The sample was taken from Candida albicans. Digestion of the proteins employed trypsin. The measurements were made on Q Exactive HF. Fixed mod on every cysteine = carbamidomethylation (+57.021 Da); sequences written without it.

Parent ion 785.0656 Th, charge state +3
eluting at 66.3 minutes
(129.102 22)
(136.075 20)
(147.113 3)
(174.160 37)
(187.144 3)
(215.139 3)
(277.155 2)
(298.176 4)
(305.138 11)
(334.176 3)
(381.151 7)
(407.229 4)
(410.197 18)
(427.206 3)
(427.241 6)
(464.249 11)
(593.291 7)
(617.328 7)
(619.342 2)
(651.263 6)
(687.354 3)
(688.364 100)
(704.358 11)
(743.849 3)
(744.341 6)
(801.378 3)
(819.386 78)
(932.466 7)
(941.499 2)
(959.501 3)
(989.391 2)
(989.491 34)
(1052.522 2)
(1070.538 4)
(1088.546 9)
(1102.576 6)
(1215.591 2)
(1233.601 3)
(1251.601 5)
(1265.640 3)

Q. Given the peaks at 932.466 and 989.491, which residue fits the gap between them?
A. The spacing of 57.025 matches glycine (G), whose residue mass is 57.021.

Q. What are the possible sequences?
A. LTTLTETQAEYLGIPEEGPYK
Estimated probability: 99%

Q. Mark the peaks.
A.
m/z 129.102: y1-H2O
m/z 136.075: immonium Y
m/z 147.113: y1
m/z 187.144: a2
m/z 215.139: b2
m/z 277.155: internal-YL
m/z 298.176: b3-H2O
m/z 334.176: internal-YLG
m/z 407.229: y3
m/z 410.197: y7^2
m/z 464.249: y4
m/z 593.291: y5
m/z 801.378: y7-H2O
m/z 819.386: y7
m/z 932.466: y8
m/z 941.499: b9-H2O
m/z 959.501: b9
m/z 989.491: y9
m/z 1070.538: b10-H2O
m/z 1088.546: b10
m/z 1102.576: y10
m/z 1233.601: b11-H2O
m/z 1251.601: b11
m/z 1265.640: y11

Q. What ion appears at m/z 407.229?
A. The peak at m/z 407.229 is y3: the last 3 residues (PYK), charge 1+.

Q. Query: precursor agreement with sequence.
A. The computed m/z is 785.0652; the error is therefore +0.6 ppm.

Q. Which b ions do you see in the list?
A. b2, b9, b10 and b11.

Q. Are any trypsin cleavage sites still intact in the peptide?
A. None.